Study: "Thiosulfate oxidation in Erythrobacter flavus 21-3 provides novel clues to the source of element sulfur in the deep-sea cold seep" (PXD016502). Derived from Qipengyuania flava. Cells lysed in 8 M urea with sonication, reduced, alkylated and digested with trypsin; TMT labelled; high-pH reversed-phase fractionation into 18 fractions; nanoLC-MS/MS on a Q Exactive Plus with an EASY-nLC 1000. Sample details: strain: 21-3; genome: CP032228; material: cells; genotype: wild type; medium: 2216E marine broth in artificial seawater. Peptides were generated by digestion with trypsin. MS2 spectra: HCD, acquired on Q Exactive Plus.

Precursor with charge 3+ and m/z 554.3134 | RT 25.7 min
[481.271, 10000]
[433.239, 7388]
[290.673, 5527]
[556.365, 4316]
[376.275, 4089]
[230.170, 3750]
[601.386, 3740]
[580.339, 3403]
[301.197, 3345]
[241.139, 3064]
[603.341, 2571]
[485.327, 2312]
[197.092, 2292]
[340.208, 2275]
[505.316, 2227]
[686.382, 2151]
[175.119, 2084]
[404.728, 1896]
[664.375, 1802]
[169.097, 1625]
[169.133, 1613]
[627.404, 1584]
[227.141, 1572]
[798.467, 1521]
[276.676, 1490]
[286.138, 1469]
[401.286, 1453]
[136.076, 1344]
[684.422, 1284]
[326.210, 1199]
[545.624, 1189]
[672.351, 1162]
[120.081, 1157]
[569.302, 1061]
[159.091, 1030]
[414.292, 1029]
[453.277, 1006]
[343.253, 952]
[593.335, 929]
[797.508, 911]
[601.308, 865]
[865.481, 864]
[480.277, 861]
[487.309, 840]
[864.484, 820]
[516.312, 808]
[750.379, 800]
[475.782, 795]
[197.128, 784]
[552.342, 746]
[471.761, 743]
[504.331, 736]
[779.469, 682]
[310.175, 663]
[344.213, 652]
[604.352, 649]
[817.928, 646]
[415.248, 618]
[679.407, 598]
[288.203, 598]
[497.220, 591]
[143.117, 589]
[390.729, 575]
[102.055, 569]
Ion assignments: 556.365 (b4), 230.170 (cleaved tag), 603.341 (y5), 485.327 (b3), 686.382 (y6-CH4SO), 175.119 (y1), 627.404 (b5), 798.467 (b7), 401.286 (y3), 684.422 (b6), 414.292 (b2), 343.253 (b1), 516.312 (y4), 750.379 (y6), 288.203 (y2)
Candidate peptides:
1) [TMT6plex]-IAAAAGNLM[Oxidation]SDILR [99%]
PTMs: a TMT 6/10/11-plex tag on the N-terminus and oxidation on M9 | Formula: C68[13C]4H126N19[15N]O22S | Monoisotopic mass: 1659.9181 Da | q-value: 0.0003